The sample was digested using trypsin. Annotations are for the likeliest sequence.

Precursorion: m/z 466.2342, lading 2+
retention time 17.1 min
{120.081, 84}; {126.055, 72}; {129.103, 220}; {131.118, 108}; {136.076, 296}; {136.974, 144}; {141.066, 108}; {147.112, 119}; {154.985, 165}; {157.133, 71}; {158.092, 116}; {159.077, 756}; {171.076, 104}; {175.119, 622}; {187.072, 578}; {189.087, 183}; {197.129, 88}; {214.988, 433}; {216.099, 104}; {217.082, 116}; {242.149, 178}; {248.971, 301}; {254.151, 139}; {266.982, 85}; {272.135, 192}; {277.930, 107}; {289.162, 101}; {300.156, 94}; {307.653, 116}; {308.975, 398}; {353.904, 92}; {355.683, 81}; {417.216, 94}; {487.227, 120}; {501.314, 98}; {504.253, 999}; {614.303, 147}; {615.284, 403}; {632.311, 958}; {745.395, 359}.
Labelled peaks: 175.12 y_1 +R, 289.16 y_2 +N, 417.22 y_3 +Q, 504.25 y_4 +S, 632.31 y_5 +Q, 745.40 y_6 +L, 187.07 b_2 +DA, 300.16 b_3 +L, 158.09 y_1-NH3, 272.14 y_2-NH3, 487.23 y_4-NH3, 614.30 y_5-H2O, 615.28 y_5-NH3, 307.65 y_5-H2O++, 159.08 a_2, 216.10 int QS, 242.15 int LQ
Candidates, best first:
#1 DALQSQNR - 0.99
Elemental formula: C36H62N14O15
Monoisotopic mass: 930.4519 Da
Share of listed intensity explained: 62%
Order taken from the database: D1-A2